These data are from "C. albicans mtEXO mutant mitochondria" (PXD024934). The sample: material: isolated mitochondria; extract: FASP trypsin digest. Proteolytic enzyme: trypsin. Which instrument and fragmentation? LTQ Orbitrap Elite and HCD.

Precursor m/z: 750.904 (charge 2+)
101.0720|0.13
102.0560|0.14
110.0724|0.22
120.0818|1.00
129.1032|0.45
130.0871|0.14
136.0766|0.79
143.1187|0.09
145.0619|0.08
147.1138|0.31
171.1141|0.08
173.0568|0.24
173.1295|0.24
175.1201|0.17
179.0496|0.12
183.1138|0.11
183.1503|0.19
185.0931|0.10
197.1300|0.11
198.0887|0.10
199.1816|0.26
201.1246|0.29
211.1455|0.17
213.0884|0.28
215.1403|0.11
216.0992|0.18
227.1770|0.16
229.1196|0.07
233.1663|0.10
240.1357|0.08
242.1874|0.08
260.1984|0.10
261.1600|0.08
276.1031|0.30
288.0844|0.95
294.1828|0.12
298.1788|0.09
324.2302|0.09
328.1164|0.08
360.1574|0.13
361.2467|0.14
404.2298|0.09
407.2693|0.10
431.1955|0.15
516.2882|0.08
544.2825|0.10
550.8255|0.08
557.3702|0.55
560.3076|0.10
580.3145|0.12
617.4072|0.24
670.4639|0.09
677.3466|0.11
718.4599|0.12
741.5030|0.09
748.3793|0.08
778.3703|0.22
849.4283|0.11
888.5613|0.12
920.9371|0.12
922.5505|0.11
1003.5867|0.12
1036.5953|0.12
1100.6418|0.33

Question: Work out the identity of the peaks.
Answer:
y1 147.1138
y2 260.1984
y3 361.2467
y5 557.3702
y8 888.5613
y9 1003.5867
y10 1100.6418
y10^2+ 550.8255
b2 173.0568
b3 288.0844
y1-18 129.1032
y1-17 130.0871
y2-18 242.1874
a2 145.0619
internal PVT 298.1788
internal PDF 360.1574
internal PDFA 431.1955
internal PDFAL 544.2825
F immonium 120.0818

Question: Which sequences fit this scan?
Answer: DGDLPDFALPVTLK
Conf.: 99%
Alternative assignments: nothing close

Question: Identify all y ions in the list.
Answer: y1, y2, y3, y5, y8, y9 and y10.

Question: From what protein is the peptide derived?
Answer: Mrp8p (MRP8, Q5A646), residues 109 to 122.